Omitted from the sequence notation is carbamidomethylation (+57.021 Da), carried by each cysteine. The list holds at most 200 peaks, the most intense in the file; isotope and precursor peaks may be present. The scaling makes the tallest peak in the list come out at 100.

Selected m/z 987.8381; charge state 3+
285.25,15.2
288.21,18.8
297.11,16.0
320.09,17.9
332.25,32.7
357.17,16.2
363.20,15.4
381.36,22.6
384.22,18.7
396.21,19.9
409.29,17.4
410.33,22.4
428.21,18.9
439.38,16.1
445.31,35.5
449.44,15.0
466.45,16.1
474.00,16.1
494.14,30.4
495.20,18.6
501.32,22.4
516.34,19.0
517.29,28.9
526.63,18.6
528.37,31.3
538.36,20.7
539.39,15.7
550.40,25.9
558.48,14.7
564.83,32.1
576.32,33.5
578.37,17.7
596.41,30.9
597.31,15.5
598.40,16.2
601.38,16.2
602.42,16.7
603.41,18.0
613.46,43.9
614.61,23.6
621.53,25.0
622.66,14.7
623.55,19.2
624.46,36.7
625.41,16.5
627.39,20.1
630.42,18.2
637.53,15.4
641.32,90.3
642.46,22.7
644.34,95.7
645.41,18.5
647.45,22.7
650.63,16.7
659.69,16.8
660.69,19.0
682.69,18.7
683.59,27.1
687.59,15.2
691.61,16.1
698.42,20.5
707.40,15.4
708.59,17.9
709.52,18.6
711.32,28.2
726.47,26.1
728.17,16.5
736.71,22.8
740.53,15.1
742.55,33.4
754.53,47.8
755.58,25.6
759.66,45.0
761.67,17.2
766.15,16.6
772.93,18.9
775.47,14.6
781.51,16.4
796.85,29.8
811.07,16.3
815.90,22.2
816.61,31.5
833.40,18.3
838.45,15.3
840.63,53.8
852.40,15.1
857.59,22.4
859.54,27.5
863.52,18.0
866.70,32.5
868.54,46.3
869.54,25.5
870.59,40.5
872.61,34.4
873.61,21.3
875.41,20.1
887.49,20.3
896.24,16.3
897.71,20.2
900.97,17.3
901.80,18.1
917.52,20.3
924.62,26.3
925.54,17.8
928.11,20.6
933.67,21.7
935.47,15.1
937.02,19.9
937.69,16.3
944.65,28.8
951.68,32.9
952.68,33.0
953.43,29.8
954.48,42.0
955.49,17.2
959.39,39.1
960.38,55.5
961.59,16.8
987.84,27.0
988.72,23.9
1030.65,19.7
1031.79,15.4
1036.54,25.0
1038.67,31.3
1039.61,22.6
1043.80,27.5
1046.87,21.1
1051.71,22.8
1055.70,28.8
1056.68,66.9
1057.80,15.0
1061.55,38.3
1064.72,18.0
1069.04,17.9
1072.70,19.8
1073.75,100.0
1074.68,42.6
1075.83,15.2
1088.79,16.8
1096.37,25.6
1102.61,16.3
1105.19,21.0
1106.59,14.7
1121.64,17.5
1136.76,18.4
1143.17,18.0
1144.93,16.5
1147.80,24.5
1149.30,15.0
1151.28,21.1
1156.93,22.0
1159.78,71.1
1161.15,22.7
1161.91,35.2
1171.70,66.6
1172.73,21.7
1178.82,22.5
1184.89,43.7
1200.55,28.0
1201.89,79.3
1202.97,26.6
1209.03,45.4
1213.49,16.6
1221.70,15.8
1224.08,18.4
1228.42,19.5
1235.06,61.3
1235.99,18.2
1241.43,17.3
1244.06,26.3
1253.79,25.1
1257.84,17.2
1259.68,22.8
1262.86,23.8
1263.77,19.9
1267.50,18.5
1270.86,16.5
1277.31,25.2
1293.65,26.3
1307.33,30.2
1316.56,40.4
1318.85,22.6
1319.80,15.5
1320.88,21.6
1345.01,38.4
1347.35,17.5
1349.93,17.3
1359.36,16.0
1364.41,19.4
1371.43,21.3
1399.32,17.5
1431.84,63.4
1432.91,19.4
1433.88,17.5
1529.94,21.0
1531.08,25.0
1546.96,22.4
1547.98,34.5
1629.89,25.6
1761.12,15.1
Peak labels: 332.25 y3 +GQQ, 445.31 y4 +L, 516.34 y5 +A, 759.66 y7 +DK, 872.61 y8 +L, 494.14 y9++ +N, 1073.75 y10 +S, 1201.89 y11 +K, 708.59 y13++ +TI, 766.15 y14++ +D, 896.24 y16++ +FL, 1235.06 y22++, 641.32 b5, 754.53 b6 +L, 868.54 b7 +N, 1056.68 b9 +TS, 1171.70 b10 +D, 1431.84 b12 +FL, 1159.78 b20++, 1055.70 y10-H2O, 1038.67 b9-H2O or y19-H2O++, 642.46 b5 13C, 755.58 b6 13C, 869.54 b7 13C, 873.61 y8 13C, 1057.80 b9 13C, 1074.68 y10 13C, 1172.73 b10 13C, 1202.97 y11 13C, 1432.91 b12 13C
Ranking:
1) LNEHFLNTSDFLDTIKSNLDKALGQQ	0.99
Modified residues: none
Chemical formula: C130H205N35O44
Calculated mass: 2960.4880 Da
Precursor error: +1.5 ppm
Matched intensity: 24%
Cleavages seen: 17 of 25
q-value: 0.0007
Measured neutral mass: 2960.492 Da
Order not shown by the fragments: L1-H4, T8-S9, F11-L12, T14-I15, G24-Q26

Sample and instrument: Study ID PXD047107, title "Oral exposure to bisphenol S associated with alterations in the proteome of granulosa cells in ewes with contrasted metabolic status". Material from Ovis aries was analysed. The sample: strain: Ile-de-France; material: granulosa cells from preovulatory follicles; fraction: gel band 3. Cleaved with trypsin. Mass spectrometer: LTQ Orbitrap Velos. Fragments were measured at unit resolution, so match them within 0.5 m/z.